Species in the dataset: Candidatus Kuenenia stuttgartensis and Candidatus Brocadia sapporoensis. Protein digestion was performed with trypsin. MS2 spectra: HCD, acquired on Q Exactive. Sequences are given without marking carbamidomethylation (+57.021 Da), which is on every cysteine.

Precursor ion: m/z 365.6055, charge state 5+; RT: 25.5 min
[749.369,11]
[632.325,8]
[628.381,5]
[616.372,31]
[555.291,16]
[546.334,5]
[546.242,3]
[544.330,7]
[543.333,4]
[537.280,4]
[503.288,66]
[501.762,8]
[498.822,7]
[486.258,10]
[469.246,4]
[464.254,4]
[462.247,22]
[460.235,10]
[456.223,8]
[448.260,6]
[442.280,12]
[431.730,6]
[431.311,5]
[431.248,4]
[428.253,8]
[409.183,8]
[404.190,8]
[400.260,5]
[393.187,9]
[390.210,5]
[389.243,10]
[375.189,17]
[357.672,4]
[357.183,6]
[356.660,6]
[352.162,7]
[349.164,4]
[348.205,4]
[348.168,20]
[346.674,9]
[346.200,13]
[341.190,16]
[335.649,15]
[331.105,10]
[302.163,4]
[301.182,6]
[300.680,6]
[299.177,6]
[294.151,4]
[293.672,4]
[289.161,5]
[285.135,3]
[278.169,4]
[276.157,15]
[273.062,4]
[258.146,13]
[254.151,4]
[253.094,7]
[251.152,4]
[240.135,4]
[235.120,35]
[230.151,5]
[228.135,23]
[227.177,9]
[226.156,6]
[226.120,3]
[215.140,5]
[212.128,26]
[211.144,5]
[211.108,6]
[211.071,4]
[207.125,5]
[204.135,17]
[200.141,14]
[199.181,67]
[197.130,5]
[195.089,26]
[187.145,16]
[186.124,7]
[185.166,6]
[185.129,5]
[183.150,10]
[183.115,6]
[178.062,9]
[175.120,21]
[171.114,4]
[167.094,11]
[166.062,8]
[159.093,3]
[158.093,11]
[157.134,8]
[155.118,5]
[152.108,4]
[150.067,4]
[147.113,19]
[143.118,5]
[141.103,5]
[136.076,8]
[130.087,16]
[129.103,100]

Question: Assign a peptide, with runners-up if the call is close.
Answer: TKPHLNIGTIGHVDHGK - 99%

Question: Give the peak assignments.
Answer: 147.113 is y1, 204.135 is y2, 341.190 is y3, 456.223 is y4, 555.291 is y5, 346.674 is y6++, 749.369 is y7, 375.189 is y7++, 431.730 is y8++, 230.151 is b2, 346.200 is b6++, 431.248 is b8++, 129.103 is y1-H2O, 130.087 is y1-NH3, 186.124 is y2-H2O, 537.280 is y5-H2O, 501.762 is y10-H2O++

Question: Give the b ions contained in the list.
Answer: b2, b6 and b8.

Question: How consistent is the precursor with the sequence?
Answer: m/z calculated: 365.6033. Resulting error: +6.0 ppm.

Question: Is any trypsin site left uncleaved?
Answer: Missed cleavages: none.

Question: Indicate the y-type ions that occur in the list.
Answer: y1, y2, y3, y4, y5, y6, y7 and y8.